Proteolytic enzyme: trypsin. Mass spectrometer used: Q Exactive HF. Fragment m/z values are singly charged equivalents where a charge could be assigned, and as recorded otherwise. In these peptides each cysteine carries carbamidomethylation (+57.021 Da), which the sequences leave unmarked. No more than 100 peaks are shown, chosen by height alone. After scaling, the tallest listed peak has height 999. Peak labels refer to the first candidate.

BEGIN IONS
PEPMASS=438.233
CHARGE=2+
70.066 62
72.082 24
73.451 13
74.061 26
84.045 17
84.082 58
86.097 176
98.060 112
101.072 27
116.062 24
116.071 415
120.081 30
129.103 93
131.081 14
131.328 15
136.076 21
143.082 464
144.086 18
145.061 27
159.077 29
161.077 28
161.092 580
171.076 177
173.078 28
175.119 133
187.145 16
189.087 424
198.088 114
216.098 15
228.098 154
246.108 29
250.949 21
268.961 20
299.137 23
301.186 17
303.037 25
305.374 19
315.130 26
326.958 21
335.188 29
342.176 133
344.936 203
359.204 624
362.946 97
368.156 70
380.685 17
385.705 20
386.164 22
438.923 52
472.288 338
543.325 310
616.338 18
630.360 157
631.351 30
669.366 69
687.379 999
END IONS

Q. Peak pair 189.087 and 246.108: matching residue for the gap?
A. Spacing 57.021 -> glycine (G), residue mass 57.021.

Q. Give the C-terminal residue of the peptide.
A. Arginine, written R.

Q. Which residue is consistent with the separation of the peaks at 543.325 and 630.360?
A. Gap: 87.035 | Match: serine (S) | Residue mass: 87.032

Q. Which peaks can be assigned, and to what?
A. 70.066 (immonium P), 74.061 (immonium T), 86.097 (immonium L/I), 131.081 (internal TG-CO), 145.061 (internal GS), 159.077 (internal TG), 161.092 (a2), 171.076 (b2-H2O), 175.119 (y1), 189.087 (b2), 198.088 (internal GSA-H2O), 216.098 (internal GSA), 228.098 (b3-H2O), 246.108 (b3), 315.130 (b4-H2O), 335.188 (y7-H2O++), 342.176 (y3-NH3), 359.204 (y3), 386.164 (b5-H2O), 472.288 (y4), 543.325 (y5), 630.360 (y6), 669.366 (y7-H2O), 687.379 (y7)

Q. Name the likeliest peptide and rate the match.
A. STGSALPSR
Certainty: very high

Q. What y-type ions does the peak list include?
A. y1, y3, y4, y5, y6 and y7.

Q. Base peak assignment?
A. m/z 687.379 is labelled y7, which refers to the last 7 residues (GSALPSR), charge 1+.

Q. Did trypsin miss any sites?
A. No missed sites.